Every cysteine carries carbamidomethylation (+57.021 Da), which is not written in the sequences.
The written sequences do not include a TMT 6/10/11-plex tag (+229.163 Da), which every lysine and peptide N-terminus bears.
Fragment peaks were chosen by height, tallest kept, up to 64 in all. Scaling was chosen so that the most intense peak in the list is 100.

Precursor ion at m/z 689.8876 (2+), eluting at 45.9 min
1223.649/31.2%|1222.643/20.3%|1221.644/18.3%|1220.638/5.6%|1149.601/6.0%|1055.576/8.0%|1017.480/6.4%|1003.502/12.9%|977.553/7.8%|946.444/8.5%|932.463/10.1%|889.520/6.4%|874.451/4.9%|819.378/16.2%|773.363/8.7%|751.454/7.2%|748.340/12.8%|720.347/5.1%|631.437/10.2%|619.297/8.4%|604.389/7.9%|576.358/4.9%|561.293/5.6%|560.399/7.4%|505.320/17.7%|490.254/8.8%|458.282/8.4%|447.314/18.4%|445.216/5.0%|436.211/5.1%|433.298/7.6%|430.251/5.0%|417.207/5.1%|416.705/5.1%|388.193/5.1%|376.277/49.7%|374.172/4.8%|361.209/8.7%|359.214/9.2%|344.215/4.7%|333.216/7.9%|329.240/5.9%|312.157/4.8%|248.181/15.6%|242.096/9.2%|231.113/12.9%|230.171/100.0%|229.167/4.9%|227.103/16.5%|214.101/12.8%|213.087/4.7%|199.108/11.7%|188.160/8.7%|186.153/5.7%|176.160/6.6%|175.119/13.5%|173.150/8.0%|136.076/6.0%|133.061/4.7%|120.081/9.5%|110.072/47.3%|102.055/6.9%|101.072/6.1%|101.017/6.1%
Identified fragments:
mz,ion
102.055,imm. E
230.171,cleaved tag
333.216,a1
361.209,b1
376.277,y1
447.314,y2
490.254,b2
560.399,y3
619.297,b3
631.437,y4
720.347,a4
748.340,b4
819.378,b5
889.520,y6
932.463,b6
1003.502,b7
Proposed sequence: MEEEALAK
Estimated confidence: very strong
Formula: C54[13C]8H105N11[15N]2O19S
Monoisotopic mass: 1377.7579 Da
Precursor error: +2.0 ppm
Share of listed intensity explained: 39%
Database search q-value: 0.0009
Protein match: Phosphatidylinositol 4-phosphate 3-kinase C2 domain-containing subunit alpha (PIK3C2A, I3KEN4)
Position in protein: 29-36
Species: Oreochromis niloticus
Order not fixed by the main ion series: none

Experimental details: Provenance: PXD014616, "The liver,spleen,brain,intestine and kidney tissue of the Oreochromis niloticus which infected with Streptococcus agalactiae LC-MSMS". Species: Oreochromis niloticus niloticus. The sample: fraction: 5. Cleavage enzyme: trypsin. Instrument and fragmentation method: Q Exactive, HCD.